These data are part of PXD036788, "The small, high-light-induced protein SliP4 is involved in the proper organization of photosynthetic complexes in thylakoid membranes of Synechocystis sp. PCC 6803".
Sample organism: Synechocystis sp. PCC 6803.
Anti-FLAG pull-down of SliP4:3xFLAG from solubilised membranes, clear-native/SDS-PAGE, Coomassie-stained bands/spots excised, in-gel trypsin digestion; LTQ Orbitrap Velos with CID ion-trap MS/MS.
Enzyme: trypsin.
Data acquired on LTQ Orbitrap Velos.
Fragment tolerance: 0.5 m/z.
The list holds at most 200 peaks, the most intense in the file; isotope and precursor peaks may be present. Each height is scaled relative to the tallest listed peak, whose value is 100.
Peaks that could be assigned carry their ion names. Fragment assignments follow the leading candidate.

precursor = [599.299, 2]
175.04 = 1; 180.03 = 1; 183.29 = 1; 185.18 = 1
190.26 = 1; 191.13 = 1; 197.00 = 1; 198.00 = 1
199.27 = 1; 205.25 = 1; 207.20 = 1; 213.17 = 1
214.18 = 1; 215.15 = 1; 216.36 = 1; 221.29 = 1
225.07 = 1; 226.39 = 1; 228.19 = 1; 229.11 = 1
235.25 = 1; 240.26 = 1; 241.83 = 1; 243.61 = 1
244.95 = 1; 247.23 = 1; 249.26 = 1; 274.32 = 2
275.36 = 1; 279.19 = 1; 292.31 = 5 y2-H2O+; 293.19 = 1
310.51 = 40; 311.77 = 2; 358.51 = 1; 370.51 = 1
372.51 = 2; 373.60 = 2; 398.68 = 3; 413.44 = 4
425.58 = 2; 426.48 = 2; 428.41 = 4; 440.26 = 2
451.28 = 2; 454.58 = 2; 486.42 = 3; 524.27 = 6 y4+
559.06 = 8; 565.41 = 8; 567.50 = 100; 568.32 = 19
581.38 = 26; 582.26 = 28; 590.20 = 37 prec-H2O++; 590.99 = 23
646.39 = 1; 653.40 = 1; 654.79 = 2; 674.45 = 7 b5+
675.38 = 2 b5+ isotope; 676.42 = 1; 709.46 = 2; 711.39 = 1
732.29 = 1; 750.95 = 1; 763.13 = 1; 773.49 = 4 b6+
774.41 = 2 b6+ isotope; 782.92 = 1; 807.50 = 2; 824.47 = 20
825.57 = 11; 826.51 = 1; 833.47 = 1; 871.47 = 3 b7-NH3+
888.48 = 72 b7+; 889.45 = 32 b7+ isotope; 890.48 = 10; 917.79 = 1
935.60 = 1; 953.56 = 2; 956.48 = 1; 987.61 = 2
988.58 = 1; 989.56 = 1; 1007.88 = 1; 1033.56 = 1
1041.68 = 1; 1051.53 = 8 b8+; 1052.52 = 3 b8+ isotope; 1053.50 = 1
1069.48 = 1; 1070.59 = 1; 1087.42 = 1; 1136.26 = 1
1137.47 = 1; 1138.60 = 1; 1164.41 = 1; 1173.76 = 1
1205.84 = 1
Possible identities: {"RQIM[Oxidation]EVDYK": "99%"}
Modifications: oxidation on M4
Share of listed intensity explained: 33%
Bonds covered: 4 of 8
Taxon: Synechocystis sp.
Measured neutral mass: 1196.583 Da
Peptide ends: one end was not made by the enzyme